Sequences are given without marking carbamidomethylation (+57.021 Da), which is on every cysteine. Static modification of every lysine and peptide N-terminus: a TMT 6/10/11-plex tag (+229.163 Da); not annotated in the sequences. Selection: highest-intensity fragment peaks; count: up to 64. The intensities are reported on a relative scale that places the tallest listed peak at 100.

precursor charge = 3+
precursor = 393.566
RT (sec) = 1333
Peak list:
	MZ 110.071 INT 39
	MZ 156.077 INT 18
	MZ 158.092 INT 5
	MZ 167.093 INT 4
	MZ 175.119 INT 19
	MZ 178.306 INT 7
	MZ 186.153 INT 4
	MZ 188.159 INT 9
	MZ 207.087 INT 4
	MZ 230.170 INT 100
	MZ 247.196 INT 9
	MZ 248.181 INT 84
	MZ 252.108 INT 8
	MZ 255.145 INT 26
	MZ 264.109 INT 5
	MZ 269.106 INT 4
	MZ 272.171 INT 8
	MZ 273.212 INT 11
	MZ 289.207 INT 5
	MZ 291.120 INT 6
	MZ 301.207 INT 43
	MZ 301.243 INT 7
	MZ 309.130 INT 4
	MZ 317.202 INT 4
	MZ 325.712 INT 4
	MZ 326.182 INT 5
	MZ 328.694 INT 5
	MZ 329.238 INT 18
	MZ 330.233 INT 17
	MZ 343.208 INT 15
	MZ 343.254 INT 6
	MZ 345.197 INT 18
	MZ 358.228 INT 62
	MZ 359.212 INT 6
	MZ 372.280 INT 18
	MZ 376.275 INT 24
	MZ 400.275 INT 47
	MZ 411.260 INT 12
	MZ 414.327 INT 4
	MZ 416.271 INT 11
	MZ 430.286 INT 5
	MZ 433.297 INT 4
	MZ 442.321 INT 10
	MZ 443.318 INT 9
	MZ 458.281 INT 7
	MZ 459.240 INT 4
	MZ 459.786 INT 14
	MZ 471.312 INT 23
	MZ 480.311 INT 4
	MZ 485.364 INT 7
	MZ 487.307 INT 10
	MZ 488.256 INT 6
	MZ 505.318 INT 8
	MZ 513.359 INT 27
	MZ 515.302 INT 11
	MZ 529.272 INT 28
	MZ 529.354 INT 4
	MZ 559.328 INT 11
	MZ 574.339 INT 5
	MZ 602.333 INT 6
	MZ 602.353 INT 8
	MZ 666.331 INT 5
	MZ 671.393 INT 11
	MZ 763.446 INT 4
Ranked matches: {"AVLHGEAPR": "99%"}
Backbone bonds with an ion: 7 of 8
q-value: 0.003
Precursor neutral mass: 1177.676 Da
Fragment annotation: 175.119 (y1); 272.171 (y2); 343.208 (y3); 529.272 (y5); 666.331 (y6); 301.207 (b1); 400.275 (b2); 513.359 (b3); 325.712 (b4++); 158.092 (y1-NH3); 255.145 (y2-NH3); 326.182 (y3-NH3); 273.212 (a1); 372.280 (a2); 485.364 (a3); 110.071 (H immonium); 230.170 (cleaved tag)

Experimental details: Sample species: Mus musculus. Gnotobiotic mice were colonized with a bacterial consortium, a fungal consortium, both, or kept germ-free to study how gut fungi change the host proteome. Jejunal tissue was analysed with TMT 6-plex labelling, with several samples mixed in each run. The sample: material: jejunal tissue. Digestion protease: trypsin. For these measurements the instrument was Orbitrap Fusion Lumos and fragmentation was done by HCD.